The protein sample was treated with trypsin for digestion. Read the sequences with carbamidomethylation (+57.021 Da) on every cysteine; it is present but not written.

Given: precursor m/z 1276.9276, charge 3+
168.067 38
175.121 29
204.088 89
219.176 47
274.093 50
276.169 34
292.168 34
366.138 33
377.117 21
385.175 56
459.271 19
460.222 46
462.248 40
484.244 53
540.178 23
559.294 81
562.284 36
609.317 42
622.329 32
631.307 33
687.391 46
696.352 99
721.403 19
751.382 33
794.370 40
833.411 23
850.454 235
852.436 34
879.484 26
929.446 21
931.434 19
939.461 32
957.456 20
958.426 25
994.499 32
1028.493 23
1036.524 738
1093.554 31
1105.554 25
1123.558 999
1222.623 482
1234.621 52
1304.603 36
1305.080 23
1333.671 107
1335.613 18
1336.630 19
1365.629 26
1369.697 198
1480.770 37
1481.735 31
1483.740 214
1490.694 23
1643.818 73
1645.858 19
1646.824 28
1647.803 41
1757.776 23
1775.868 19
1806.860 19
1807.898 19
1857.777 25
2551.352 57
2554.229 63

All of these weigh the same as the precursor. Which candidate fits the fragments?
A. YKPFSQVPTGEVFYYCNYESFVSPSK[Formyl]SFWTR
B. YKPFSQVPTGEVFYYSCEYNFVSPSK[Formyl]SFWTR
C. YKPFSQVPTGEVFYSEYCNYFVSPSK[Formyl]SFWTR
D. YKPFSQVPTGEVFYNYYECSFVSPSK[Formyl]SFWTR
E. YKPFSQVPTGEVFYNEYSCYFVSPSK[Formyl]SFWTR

B
A count of matched b and y ions gives 21 for A, 24 for B, 22 for C, 20 for D and 20 for E.

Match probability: 0.90
Ion assignments:
y1+	175.121
y2+	276.169
b2+	292.168
internal SCE	377.117
internal PTGE	385.175
internal PFSQ	460.222
y3+	462.248
internal PTGEV	484.244
internal YSCE	540.178
internal PFSQV	559.294
y9++	562.284
y4+	609.317
y5+	696.352
b6+	751.382
b7-NH3+	833.411
b7+	850.454
y6+	852.436
y7+	939.461
y8+	1036.524
b10+	1105.554
y9+	1123.558
y10+	1222.623
b11+	1234.621
b12+	1333.671
y11+	1369.697
b13+	1480.770
y12+	1483.740
b14+	1643.818
y13+	1646.824
y14+	1775.868
b15+	1806.860